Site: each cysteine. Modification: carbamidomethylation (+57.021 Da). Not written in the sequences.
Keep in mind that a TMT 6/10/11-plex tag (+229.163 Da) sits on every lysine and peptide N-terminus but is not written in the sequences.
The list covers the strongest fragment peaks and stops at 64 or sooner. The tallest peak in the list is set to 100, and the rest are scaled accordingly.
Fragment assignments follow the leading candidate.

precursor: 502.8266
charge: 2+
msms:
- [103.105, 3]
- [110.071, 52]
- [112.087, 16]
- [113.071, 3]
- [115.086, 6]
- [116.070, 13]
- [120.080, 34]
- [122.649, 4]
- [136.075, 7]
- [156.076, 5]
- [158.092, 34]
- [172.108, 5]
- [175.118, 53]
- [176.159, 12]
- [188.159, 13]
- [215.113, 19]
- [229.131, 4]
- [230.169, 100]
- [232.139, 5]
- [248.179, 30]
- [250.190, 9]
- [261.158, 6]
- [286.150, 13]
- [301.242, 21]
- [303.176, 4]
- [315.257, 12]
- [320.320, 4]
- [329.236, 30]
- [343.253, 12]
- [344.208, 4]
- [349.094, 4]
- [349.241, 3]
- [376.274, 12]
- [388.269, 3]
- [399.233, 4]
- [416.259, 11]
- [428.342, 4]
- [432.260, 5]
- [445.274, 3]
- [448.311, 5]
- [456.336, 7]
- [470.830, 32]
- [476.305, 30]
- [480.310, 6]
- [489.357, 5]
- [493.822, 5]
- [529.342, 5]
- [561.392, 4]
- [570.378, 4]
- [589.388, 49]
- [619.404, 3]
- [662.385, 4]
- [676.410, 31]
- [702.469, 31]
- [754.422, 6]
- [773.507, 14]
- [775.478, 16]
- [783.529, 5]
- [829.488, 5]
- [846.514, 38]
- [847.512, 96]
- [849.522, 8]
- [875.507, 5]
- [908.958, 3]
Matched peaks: 175.118 y1 +R | 232.139 y2 +G | 303.176 y3 +A | 416.259 y4 +L | 529.342 y5 +L | 676.410 y6 +F | 329.236 b1 +V | 476.305 b2 +F | 589.388 b3 +L | 702.469 b4 +L | 773.507 b5 +A | 158.092 y1-NH3 | 215.113 y2-NH3 | 286.150 y3-NH3 | 399.233 y4-NH3 | 301.242 a1 | 448.311 a2 | 561.392 a3 | 493.822 precursor-H2O++ | 261.158 internal-FL | 112.087 immonium R-NH3 | 120.080 immonium F | 230.169 whole tag
Suggested sequence: VFLLAGR
Match confidence: almost certain
PTMs: only the fixed ones
Molecular formula: C45[13C]4H82N11[15N]O10
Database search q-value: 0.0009
Protein: Tubby-like protein (NEMVEDRAFT_v1g113757, A7SD12)
Location: 40-46
Organism: Nematostella vectensis
Order taken from the database: none

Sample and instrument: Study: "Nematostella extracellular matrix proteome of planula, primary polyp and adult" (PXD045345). The biological material was derived from Nematostella vectensis. Experimental condition: material: decellularized mesoglea (extracellular matrix). The proteins had been digested by trypsin. The instrument was Q Exactive.